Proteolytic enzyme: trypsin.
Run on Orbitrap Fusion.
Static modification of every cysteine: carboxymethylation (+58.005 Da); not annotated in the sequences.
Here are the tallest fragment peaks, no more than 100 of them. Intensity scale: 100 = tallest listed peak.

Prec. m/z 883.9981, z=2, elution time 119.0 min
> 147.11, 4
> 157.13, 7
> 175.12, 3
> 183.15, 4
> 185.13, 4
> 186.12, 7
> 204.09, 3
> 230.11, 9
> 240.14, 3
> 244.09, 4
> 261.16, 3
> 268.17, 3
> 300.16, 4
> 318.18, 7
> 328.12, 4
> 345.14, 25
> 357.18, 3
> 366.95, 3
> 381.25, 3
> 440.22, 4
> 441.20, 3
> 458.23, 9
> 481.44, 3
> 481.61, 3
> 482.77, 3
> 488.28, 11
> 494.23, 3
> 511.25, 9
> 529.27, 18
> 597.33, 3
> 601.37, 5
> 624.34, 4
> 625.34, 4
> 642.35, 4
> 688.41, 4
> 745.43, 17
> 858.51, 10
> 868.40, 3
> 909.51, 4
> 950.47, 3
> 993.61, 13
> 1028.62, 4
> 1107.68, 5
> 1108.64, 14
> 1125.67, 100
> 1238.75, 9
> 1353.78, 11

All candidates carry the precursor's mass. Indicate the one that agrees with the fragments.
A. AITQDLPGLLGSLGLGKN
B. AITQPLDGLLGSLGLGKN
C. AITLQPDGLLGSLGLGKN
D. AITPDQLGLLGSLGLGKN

AITQDLPGLLGSLGLGKN, listed as A. The b and y ion matches total 15 for A, 11 for B, 10 for C and 10 for D.

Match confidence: 0.99
Peaks accounted for: a2 = 157.13 | b2 = 185.13 | GK internal = 186.12 | TQ internal = 230.11 | QD internal = 244.09 | y2 = 261.16 | b3-18 = 268.17 | y3 = 318.18 | TQD internal = 345.14 | QDL internal = 357.18 | LPGL internal = 381.25 | ITQD internal = 458.23 | y5 = 488.28 | b5-18 = 511.25 | b5 = 529.27 | y6 = 601.37 | b6-18 = 624.34 | b6 = 642.35 | y7 = 688.41 | y8 = 745.43 | y9 = 858.51 | b9 = 909.51 | y11 = 1028.62 | y12-17 = 1108.64 | y12 = 1125.67 | y13 = 1238.75 | y14 = 1353.78